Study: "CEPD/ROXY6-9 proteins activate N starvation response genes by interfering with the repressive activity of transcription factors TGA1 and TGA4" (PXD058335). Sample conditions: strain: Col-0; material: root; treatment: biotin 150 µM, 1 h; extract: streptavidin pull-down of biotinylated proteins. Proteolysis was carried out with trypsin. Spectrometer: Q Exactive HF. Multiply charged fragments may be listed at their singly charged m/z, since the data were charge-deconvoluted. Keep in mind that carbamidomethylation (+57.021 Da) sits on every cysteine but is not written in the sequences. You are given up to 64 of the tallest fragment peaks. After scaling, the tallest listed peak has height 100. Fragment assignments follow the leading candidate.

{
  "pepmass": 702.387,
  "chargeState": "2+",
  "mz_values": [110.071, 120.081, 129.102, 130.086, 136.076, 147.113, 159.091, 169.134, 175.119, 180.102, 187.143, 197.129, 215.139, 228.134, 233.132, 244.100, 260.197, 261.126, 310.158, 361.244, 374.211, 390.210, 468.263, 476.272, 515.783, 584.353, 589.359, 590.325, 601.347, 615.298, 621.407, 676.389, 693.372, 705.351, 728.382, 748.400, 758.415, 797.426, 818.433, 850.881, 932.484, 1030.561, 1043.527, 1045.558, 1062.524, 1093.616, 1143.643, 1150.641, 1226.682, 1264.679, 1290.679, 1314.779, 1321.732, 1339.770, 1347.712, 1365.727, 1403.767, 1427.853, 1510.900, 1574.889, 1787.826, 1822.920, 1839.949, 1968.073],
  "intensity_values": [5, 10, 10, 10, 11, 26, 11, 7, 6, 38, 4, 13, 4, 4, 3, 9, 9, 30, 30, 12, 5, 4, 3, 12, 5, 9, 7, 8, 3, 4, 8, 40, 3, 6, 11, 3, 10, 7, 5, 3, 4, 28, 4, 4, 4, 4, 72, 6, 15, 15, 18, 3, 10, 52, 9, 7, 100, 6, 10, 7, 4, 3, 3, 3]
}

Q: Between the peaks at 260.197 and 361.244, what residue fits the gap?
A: Gap: 101.047 | Match: threonine (T) | Residue mass: 101.048

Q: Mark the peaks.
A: y1 +K at 147.113; y2 +I at 260.197; y3 +T at 361.244; y4 +D at 476.272; y5 +L at 589.359; y6 +S at 676.389; y7 +K[+226.0776] at 1030.561; y7^2 at 515.783; y8 +L at 1143.643; y9 +M[+15.9949] at 1290.679; b2 +LM[+15.9949] at 261.126; b3 +L at 374.211; b4 +K[+226.0776] at 728.382; b7 +SLD at 1043.527; y1-H2O at 129.102; y1-NH3 at 130.086; y9-CH4SO at 1226.682; b2-CH4SO at 197.129; a2 at 233.132; p at 1403.767; internal M[+15.9949]LK[+226.0776] at 615.298

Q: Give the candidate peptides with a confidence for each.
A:
1. LM[+15.9949]LK[+226.0776]SLDTIK	high

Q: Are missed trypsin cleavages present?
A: Missed cleavages: none.

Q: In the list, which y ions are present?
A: y1, y2, y3, y4, y5, y6, y7, y8 and y9.